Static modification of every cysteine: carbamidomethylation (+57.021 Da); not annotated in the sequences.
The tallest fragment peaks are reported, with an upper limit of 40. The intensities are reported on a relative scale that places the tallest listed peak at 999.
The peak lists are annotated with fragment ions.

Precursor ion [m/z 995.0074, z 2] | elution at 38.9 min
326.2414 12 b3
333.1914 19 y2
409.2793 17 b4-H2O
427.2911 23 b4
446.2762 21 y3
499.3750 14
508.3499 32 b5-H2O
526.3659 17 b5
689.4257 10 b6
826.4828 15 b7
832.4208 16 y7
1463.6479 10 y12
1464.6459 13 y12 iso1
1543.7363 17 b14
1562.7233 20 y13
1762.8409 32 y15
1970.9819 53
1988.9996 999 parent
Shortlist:
1) LLVTVYHTDDEAADLWK | 99%
Monoisotopic mass: 1987.9891 Da
Error: +5.6 ppm
From protein: Alanine--tRNA ligase (alaS, Q9A5C1)
Observed mass: 1988.000 Da

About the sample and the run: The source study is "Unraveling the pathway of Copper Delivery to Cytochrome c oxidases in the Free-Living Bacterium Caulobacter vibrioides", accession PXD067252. Sampled organism(s): Caulobacter vibrioides NA1000. enzyme=trypsin. The measurements were made on timsTOF Pro.